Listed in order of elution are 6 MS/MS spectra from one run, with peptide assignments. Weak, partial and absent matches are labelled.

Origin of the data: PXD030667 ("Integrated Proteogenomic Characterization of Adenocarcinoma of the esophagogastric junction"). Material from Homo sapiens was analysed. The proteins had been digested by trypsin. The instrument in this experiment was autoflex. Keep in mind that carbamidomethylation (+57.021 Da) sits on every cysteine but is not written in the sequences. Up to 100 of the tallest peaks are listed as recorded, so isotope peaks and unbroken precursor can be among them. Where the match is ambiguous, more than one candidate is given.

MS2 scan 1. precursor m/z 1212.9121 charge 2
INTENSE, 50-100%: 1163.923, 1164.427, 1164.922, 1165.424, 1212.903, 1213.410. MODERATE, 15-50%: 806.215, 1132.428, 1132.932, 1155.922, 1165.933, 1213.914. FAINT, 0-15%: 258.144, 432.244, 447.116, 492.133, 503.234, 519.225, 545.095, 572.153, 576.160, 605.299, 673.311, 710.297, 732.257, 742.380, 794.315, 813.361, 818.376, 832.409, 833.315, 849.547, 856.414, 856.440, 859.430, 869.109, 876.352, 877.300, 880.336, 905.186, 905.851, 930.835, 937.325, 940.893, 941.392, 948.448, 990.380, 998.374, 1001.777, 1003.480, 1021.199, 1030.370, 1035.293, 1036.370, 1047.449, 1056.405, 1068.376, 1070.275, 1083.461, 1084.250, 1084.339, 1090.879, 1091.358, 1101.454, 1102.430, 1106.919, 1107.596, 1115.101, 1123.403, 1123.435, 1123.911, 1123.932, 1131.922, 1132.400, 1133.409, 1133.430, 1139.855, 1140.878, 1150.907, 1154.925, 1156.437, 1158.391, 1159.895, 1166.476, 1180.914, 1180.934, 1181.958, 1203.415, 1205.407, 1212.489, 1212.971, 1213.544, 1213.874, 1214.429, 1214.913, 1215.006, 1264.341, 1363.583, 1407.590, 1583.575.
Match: M(+15.99)S(+79.97)DDEDDDEEEYGKEEHEK
Confidence: 0.90
Mass error: -0.5 ppm
Ions assigned:
258.14: y2-H2O
447.12: b4-H3PO4
545.10: b4
576.16: b5-H3PO4
806.22: b7-H3PO4
856.41: y7
876.35: y14²⁺
998.37: y16²⁺
1090.88: b18-H3PO4²⁺
1139.86: b18²⁺
1163.92: precursor-H3PO4²⁺
1164.43: precursor-H3PO4²⁺ M+1
1164.92: precursor-H3PO4²⁺ M+2
1165.42: precursor-H3PO4²⁺ M+3
1180.91: precursor-CH4SO²⁺
1212.90: precursor²⁺
1213.41: precursor²⁺ M+1
1213.91: precursor²⁺ M+2

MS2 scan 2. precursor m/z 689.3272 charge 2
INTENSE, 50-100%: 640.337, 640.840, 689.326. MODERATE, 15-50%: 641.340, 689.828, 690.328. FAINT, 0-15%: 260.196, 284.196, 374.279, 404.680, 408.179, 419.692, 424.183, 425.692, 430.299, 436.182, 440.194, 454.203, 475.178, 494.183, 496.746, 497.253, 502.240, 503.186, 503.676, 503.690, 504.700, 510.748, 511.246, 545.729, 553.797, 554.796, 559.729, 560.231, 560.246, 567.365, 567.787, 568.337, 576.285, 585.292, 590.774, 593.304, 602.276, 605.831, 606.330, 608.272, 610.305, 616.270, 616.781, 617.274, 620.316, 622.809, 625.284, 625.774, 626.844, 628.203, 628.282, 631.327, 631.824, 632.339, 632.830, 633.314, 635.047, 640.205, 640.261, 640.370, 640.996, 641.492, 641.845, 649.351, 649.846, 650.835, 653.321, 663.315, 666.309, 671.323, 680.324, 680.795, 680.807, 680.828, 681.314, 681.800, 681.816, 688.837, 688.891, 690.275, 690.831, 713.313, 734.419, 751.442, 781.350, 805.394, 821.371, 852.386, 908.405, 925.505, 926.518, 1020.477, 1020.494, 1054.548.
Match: S(+79.97)RESSPSHGLLK
Confidence: 0.95
Mass error: -3.7 ppm
Ions assigned:
260.20: y2
284.20: internal-GLL
425.69: b8-H3PO4²⁺
430.30: y4
454.20: b9-H3PO4²⁺
494.18: b9-H2O²⁺
503.19: b9²⁺
503.69: b9²⁺ M+1
510.75: b10-H3PO4²⁺
511.25: b10-H3PO4²⁺ M+1
559.73: b10²⁺
560.23: b10²⁺ M+1
567.37: y5
605.83: y11²⁺
616.27: b11²⁺
640.34: precursor-H3PO4²⁺
640.84: precursor-H3PO4²⁺ M+1
641.34: precursor-H3PO4²⁺ M+2
641.85: precursor-H3PO4²⁺ M+3
680.32: precursor-H2O²⁺
680.81: precursor-NH3²⁺
680.83: precursor-H2O²⁺ M+1
681.31: precursor-NH3²⁺ M+1
681.82: precursor-NH3²⁺ M+2
689.33: precursor²⁺
689.83: precursor²⁺ M+1
690.33: precursor²⁺ M+2
690.83: precursor²⁺ M+3
713.31: b7-H3PO4
734.42: y7-NH3
751.44: y7
925.51: y9
1020.48: b10-H3PO4
1054.55: y10

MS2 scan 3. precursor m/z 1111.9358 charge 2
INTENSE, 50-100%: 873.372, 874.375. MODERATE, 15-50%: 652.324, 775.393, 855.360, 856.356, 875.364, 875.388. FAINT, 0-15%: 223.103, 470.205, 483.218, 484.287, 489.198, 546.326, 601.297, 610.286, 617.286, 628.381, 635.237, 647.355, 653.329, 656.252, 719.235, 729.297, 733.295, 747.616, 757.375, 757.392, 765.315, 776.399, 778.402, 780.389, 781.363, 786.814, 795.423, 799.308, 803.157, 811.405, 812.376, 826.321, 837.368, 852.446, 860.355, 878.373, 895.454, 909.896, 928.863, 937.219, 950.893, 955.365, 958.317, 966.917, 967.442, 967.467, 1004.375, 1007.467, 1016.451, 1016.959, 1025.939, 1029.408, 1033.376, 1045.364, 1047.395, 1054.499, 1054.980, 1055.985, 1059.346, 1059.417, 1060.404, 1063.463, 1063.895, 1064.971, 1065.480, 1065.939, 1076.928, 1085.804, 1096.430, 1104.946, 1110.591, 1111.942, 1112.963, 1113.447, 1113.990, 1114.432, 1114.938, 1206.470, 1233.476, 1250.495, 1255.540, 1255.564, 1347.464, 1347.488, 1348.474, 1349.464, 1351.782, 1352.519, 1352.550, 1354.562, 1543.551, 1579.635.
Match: DHMNASAQGHS(+79.97)PEEPPPPSSA
Confidence: 0.85
Competing matches: none of these, probability 0.15
Mass error: -7.4 ppm
Ions assigned:
652.32: y7
653.33: y7 M+1
656.25: b6
781.36: y8
1007.47: y10
1111.94: precursor²⁺

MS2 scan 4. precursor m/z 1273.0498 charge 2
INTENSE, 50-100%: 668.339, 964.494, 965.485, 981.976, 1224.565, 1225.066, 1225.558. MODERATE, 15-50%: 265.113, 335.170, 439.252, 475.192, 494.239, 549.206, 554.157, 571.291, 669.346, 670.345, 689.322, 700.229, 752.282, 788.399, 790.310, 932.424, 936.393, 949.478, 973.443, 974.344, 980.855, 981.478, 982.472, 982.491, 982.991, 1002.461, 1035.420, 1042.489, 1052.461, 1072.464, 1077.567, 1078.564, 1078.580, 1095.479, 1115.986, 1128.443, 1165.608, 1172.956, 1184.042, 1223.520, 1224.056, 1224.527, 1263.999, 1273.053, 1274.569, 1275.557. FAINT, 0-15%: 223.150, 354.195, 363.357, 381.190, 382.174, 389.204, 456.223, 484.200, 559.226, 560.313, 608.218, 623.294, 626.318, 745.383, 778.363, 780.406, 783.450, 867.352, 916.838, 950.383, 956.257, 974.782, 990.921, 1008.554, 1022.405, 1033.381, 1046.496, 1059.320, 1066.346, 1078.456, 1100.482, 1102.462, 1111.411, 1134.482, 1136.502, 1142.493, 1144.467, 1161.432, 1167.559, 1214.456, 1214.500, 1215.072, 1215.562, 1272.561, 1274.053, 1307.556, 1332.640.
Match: ASTDEPPADTQGMS(+79.97)IPAQPHASTR
Confidence: 0.25
Competing matches: AS(+79.97)TDEPPADTQGMSIPAQPHASTR, probability 0.15; AST(+79.97)DEPPADTQGMSIPAQPHASTR, probability 0.15; ASTDEPPADT(+79.97)QGMSIPAQPHASTR, probability 0.05; none of these, probability 0.40
Localization is not certain.
Ions assigned, taking the likeliest candidate:
571.29: y5
668.34: y6
669.35: y6 M+1
964.49: y9
1077.57: y10
1078.56: y10 M+1
1078.58: y10 M+1
1095.48: b11-H2O
1134.48: y21-H2O²⁺
1224.06: precursor-H3PO4²⁺
1273.05: precursor²⁺

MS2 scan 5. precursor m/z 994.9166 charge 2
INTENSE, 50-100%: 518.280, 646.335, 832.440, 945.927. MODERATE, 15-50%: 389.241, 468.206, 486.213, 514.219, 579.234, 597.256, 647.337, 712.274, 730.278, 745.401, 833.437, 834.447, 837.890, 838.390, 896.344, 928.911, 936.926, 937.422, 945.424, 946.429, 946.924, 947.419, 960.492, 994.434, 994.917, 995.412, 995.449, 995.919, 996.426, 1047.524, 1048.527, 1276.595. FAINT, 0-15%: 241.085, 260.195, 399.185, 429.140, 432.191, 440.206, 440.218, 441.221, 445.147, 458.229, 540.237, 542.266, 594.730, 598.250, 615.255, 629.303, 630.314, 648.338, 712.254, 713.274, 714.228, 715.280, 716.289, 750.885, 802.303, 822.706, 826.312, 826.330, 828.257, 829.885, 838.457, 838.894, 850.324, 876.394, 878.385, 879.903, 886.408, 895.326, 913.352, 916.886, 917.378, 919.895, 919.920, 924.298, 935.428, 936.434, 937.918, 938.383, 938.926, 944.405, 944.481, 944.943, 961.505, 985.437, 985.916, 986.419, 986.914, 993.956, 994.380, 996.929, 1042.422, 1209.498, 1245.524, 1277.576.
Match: ESLS(+79.97)SEDNSQSVQEELK
Confidence: 0.80
Competing matches: ESLSS(+79.97)EDNSQSVQEELK, probability 0.15
Localization is not certain.
Ions assigned, taking the likeliest candidate:
260.20: y2
389.24: y3
399.19: b4-H3PO4
486.21: b5-H3PO4
518.28: y4
615.26: b6-H3PO4
629.30: y5-NH3
646.34: y5
647.34: y5 M+1
648.34: y5 M+2
730.28: b7-H3PO4
745.40: y6
828.26: b7
832.44: y7
833.44: y7 M+1
834.45: y7 M+2
837.89: y15-H3PO4²⁺
838.39: y15-H3PO4²⁺ M+1
838.89: y15-H3PO4²⁺ M+2
924.30: b8-H2O
945.93: precursor-H3PO4²⁺
946.43: precursor-H3PO4²⁺ M+1
946.92: precursor-H3PO4²⁺ M+2
947.42: precursor-H3PO4²⁺ M+3
960.49: y8
985.92: precursor-H2O²⁺
986.42: precursor-H2O²⁺ M+1
986.91: precursor-H2O²⁺ M+2
994.92: precursor²⁺
995.41: precursor²⁺ M+1
995.92: precursor²⁺ M+2
996.43: precursor²⁺ M+3
1047.52: y9
1048.53: y9 M+1
1245.52: b12-H3PO4
1276.60: y11

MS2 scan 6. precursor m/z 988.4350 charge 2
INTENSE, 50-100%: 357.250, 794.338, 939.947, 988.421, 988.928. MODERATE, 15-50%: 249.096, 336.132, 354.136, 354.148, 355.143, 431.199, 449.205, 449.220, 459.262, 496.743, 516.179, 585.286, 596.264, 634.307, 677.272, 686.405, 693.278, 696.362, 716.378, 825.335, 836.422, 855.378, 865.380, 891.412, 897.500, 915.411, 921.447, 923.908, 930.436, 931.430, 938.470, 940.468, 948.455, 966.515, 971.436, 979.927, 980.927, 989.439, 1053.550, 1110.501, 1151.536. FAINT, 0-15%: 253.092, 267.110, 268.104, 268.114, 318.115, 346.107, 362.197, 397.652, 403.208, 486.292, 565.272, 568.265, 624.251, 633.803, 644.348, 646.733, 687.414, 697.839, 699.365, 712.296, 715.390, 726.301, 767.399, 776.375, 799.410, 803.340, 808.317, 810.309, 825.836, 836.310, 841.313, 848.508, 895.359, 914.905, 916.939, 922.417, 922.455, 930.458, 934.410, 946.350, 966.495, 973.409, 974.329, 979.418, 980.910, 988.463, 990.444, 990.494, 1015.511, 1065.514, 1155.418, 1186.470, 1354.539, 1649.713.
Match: EHSLEDNSS(+79.97)PNSLEPLK
Confidence: 0.85
Competing matches: EHSLEDNS(+79.97)SPNSLEPLK, probability 0.15
Localization is not certain.
Mass error: -0.9 ppm
Ions assigned, taking the likeliest candidate:
249.10: b2-H2O
267.11: b2
336.13: b3-H2O
354.14: b3
357.25: y3
449.22: b4-H2O
486.29: y4
596.26: b5
686.41: y6
687.41: y6 M+1
693.28: b6-H2O
803.34: y14-NH3²⁺
808.32: b7-NH3
810.31: b14²⁺
825.34: b7
855.38: y15²⁺
897.50: y8
914.91: y16-H2O²⁺
915.41: y16-NH3²⁺
923.91: y16²⁺
966.52: y9-H3PO4
979.42: precursor-H2O²⁺
979.93: precursor-NH3²⁺
1053.55: y10-H3PO4
1151.54: y10